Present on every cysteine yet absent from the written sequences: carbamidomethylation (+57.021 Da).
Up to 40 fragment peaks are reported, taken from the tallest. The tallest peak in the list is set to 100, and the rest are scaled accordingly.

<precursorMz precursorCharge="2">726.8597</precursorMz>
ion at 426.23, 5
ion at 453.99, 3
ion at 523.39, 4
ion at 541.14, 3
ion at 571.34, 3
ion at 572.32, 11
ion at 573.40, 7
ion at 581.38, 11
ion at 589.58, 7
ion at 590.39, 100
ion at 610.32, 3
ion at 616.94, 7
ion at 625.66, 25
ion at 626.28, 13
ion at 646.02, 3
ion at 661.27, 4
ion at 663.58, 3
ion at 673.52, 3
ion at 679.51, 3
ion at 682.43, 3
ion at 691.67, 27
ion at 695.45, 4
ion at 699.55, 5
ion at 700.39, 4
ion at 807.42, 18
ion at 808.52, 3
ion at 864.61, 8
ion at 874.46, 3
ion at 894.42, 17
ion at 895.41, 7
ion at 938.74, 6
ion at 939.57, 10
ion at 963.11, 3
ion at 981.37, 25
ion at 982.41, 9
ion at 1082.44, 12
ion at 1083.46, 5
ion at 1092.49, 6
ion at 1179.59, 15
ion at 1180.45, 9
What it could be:
1) SDAPTSSSFFTGLK(+8) - 99%
Mods: a heavy SILAC label on K14 | Chemical formula: C58[13C]6H97N13[15N]2O23 | Theoretical neutral mass: 1451.7024 Da | Matched intensity: 63% | Bonds covered: 7 of 13 | From protein: SH3 domain-binding protein 4 (SH3BP4, Q9P0V3) | Residues: 257-270 | Organism: Homo sapiens | Observed mass: 1451.705 Da | Stretches of unproven order: S1-D2, S8-F10, T11-K14
What each peak is:
- y4+, 426.23
- b6-H2O+, 541.14
- y11-H2O++, 581.38
- y11++, 590.39
- y12++, 625.66
- y7+, 807.42
- y7+ 13C, 808.52
- y8+, 894.42
- y8+ 13C, 895.41
- y9+, 981.37
- y9+ 13C, 982.41
- y10+, 1082.44
- y10+ 13C, 1083.46
- y11+, 1179.59
- y11+ 13C, 1180.45

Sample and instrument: Sample species: Homo sapiens. Recorded for this sample: strain: RPE-1; material: cell lysate; extract: GFP nanotrap immunoprecipitation; silac channels: GFP (light), GFP-SNX3 (medium), GFP-SNX12 (heavy). Protease: trypsin. The instrument in this experiment was LTQ Orbitrap Velos; ions were fragmented by CID. Fragments were measured at unit resolution, so match them within 0.5 m/z.